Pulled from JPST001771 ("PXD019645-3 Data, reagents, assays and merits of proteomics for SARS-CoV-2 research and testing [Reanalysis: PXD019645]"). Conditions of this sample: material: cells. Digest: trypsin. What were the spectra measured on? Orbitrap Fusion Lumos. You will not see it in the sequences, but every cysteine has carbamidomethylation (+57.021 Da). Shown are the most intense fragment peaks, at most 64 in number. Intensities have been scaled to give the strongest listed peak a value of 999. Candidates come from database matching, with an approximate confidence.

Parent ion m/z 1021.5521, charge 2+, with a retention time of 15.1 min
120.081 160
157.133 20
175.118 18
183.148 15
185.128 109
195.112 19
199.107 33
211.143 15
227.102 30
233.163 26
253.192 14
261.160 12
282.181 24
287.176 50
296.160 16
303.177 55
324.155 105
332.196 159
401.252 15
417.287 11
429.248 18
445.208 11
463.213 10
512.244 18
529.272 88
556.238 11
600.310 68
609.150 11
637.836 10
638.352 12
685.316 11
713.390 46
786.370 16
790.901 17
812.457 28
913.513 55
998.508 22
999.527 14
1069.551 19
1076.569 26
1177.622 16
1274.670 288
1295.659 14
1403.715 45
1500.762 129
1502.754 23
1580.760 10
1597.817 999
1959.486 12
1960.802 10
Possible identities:
1. LAFLPPEPTYTVLAPEQR	secure
Modified residues: none | Molecular formula: C96H148N22O27 | Error: +0.6 ppm | Bond coverage: 15 of 17 | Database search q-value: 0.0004
Fragment ions: {"120.081": "imm(F)", "157.133": "a2", "175.118": "y1", "183.148": "int LP-CO", "185.128": "b2", "195.112": "int PP", "199.107": "int PT", "211.143": "int LP", "227.102": "int PE", "233.163": "int FL-CO", "261.160": "int FL", "282.181": "int LAP", "303.177": "y2", "324.155": "int PPE", "332.196": "b3", "429.248": "int AFLP", "512.244": "y4-NH3", "529.272": "y4", "600.310": "y5", "637.836": "y11²⁺", "685.316": "int PPEPTY", "713.390": "y6", "790.901": "y14-NH3²⁺", "812.457": "y7", "913.513": "y8", "1076.569": "y9", "1177.622": "y10", "1274.670": "y11", "1403.715": "y12", "1500.762": "y13", "1597.817": "y14"}